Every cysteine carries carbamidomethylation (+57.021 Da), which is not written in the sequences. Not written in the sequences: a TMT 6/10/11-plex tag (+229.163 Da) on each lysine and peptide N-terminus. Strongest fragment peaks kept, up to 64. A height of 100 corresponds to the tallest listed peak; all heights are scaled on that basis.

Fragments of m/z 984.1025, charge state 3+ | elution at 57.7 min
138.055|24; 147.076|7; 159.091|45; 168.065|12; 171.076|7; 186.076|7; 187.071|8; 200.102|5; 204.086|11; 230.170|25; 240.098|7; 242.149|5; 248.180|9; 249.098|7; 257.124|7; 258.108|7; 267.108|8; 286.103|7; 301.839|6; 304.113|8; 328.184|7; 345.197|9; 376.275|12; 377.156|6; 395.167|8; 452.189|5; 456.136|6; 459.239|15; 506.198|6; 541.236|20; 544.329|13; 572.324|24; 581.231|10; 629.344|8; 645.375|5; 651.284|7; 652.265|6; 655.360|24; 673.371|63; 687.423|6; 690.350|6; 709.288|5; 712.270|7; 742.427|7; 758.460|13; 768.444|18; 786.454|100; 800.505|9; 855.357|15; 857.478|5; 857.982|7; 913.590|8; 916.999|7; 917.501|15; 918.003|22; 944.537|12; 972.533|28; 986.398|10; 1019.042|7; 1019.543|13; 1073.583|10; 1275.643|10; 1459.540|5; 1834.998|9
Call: DNLTLWTSDAQGDDGEM(ox)GEQHEQQ selected as M+1 90%
Chemical formula: C117[13C]4H182N33[15N]O50S; Monoisotopic mass: 2948.2569 Da; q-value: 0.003; From protein: 14-3-3zeta (A0A977THL2); Position in protein: 250-273
Fragment ions: y1 at 147.076; W immonium at 159.091; int(DA) at 187.071; int(AQ) at 200.102; tag ion at 230.170; int(HE-H2O) at 249.098; y2-H2O at 257.124; y2-NH3 at 258.108; int(HE) at 267.108; int(TSD-H2O) at 286.103; int(TSD) at 304.113; b1 at 345.197; int(EQH-H2O) at 377.156; int(EQH) at 395.167; int(GEQH) at 452.189; b2 at 459.239; y4 at 541.236; a3 at 544.329; b3 at 572.324; a4 at 645.375; y5-H2O at 651.284; y5-NH3 at 652.265; b4-H2O at 655.360; b4 at 673.371; a5 at 758.460; b5-H2O at 768.444; b5 at 786.454; y7 at 855.357; a6 at 944.537; b6 at 972.533; b7 at 1073.583; b9 at 1275.643

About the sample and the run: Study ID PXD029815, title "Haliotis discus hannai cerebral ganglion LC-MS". Sample organism: Haliotis discus hannai. Sample conditions: run type: fraction series; material: cerebral ganglion; time of day: 00:00 (group D) and 12:00 (group L) mixed in TMT set. The enzyme used for digestion was trypsin. Instrument: LTQ FT, HCD.